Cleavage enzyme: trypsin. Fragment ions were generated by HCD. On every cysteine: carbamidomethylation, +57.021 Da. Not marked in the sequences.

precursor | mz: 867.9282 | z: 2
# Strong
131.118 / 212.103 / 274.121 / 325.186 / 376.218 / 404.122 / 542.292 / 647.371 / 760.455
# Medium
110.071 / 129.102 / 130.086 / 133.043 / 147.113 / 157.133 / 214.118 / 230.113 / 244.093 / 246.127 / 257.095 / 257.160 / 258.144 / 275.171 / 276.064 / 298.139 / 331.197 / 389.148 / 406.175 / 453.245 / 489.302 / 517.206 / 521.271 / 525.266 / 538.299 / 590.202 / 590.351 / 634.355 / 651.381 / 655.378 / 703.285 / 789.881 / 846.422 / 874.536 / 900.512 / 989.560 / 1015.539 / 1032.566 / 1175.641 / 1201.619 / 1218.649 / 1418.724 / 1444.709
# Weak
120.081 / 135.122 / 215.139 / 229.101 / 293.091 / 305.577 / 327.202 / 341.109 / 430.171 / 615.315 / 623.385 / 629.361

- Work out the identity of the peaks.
  129.102: y(1)-H2O+
130.086: y(1)-NH3+
133.043: immonium C(cam)
147.113: y(1)+
246.127: a(2)+
257.160: y(2)-H2O+
258.144: y(2)-NH3+
274.121: b(2)+
275.171: y(2)+
376.218: y(3)+
389.148: b(3)+
404.122: int. CDQ
430.171: int. DQW
489.302: y(4)+
517.206: b(4)+
590.202: int. CDQW
590.351: y(5)+
629.361: y(6)-H2O+
647.371: y(6)+
703.285: b(5)+
760.455: y(7)+
900.512: y(8)-NH3+
1015.539: y(9)-NH3+
1032.566: y(9)+
1201.619: y(10)-NH3+
1218.649: y(10)+
1444.709: y(12)-NH3+

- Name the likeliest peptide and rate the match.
  1. ICDQWDR[+0.9840]LGTLTQK | 0.90

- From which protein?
  Alpha-actinin-2 (Actn2, Q9JI91), residues 486 to 499.

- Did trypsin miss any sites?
  Missed sites: 0.

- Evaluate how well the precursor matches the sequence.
  Error in ppm: +0.7 (calculated m/z 867.9276).